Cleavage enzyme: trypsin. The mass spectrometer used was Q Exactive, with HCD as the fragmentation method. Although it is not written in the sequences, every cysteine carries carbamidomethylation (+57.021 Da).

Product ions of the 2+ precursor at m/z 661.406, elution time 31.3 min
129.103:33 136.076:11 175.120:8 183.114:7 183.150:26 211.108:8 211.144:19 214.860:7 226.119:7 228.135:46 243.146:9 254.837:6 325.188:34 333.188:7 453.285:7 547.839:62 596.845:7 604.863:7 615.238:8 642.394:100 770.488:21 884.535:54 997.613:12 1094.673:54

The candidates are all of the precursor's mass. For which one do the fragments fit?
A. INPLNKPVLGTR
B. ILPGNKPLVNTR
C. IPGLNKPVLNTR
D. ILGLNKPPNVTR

It's A: INPLNKPVLGTR.

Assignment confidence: 0.99
Explained peaks:
175.120: y1
183.150: int PL-CO
211.108: b2-NH3
211.144: int PL
228.135: b2
243.146: int NK
325.188: b3
333.188: y3
453.285: int PLNK
547.839: y10^2
604.863: y11^2
642.394: y6
770.488: y7
884.535: y8
997.613: y9
1094.673: y10